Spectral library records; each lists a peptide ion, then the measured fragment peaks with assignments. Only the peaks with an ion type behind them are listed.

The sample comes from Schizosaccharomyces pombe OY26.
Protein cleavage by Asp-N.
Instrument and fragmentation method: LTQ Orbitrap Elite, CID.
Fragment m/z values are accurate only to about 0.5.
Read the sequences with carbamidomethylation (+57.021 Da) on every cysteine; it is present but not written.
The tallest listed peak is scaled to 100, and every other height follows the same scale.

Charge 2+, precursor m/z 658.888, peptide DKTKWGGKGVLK
225.99 20 b2-H2O
244.05 13 b2
399.17 11 y4-NH3
416.20 19 y4
473.18 16 b4
528.28 16 y10-H2O^2
537.45 34 y10^2
586.03 46 b11^2
601.66 100 y11^2
698.21 14 b6-H2O
826.46 17 y8-H2O
844.44 87 y8
845.41 38 y8 13C
972.52 25 y9
973.50 12 y9 13C
1055.56 11 y10-H2O
1057.51 21 b10
1073.49 19 y10
1074.59 13 y10 13C
1170.52 14 b11
1171.62 12 b11 13C
Match probability: 98%

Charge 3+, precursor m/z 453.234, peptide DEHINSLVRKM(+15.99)
217.02 12 a2
364.13 12 b3-H2O
372.10 100 y9^3
375.41 17 y6^2
382.07 22 b3
405.54 12 b7^2
415.10 39 y10^3
488.79 48 y8^2
549.25 42 y4
550.31 10 y4 13C
557.62 88 y9^2
597.03 15 b10^2
696.21 13 b6
Match probability: 99%

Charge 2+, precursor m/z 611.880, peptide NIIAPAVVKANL
200.10 20 a2
228.13 16 b2
299.20 6 y3-H2O
341.25 36 b3
384.26 4 a4
395.22 4 b4-NH3
406.42 15 y8^2
412.32 28 b4
413.31 5 b4 13C
445.29 9 y4
498.39 3 y10^2
544.44 10 y5
643.47 4 y6
679.42 8 b7
778.53 7 b8
794.53 3 y8-NH3
811.52 100 y8
812.50 31 y8 13C
864.57 4 y9-H2O
882.56 42 y9
883.59 15 y9 13C
977.57 4 b10
995.63 41 y10
996.64 16 y10 13C
Match probability: 99%